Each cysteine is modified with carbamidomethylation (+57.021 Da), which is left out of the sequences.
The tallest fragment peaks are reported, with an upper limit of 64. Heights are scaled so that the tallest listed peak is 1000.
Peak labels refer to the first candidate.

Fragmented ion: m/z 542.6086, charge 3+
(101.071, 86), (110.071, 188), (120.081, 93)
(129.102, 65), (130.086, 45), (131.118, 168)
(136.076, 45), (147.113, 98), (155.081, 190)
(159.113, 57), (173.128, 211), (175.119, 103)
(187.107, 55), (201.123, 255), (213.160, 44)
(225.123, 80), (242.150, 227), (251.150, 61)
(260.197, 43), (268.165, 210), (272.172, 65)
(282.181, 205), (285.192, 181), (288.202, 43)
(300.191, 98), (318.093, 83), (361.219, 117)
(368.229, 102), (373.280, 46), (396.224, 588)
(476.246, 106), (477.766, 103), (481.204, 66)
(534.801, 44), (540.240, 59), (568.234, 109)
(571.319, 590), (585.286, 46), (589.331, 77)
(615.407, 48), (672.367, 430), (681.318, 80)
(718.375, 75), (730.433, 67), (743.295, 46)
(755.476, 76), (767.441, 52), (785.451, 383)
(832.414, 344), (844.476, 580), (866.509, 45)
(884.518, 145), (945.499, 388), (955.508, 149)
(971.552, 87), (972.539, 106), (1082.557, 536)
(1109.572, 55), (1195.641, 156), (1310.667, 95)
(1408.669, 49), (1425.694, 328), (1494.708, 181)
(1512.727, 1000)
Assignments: 175.12 y1 +R, 361.22 y3 +SV, 476.25 y4 +D, 589.33 y5 +I, 718.38 y6 +E, 832.41 y7 +N, 945.50 y8 +L, 1082.56 y9 +H, 1195.64 y10 +L, 1310.67 y11 +D, 1425.69 y12 +D, 1512.73 y13 +S, 201.12 b2 +LS, 681.32 b6, 571.32 y5-H2O, 1408.67 y12-NH3, 1494.71 y13-H2O, 173.13 a2, 159.11 internal SV-CO, 187.11 internal SV, 251.15 internal LH, 318.09 internal SDD, 481.20 internal DDLH, 110.07 immonium H
Best match: LSDDLHLNEIDSVR (99%)
Mods: none | Chemical formula: C68H112N20O26 | Error: -1.0 ppm | Matched intensity: 49% | Backbone bonds with an ion: 12 of 13 | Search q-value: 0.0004

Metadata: The sample under study is from Nicotiana benthamiana. The study isolates plant Cajal bodies from Nicotiana benthamiana leaves by fluorescence-activated nuclei and particle sorting of coilin-GFP-labelled particles and profiles them by label-free proteomics against nuclear input and negative-control samples. TurboID proximity labelling with Cajal body proteins as baits, against free TurboID, complements the isolated proteome. The deposited runs are search-engine peak list partitions, each pooling spectra from all samples of one experiment. The sample: material: leaf nuclear fractions and isolated Cajal bodies; extract: fluorescence-activated sorted nuclei and particles, crosslink reversed; method: label-free, Orbitrap Exploris 480, top20 HCD; pooled peak list. The protease here was trypsin. Multiply charged fragments may be listed at their singly charged m/z, since the data were charge-deconvoluted.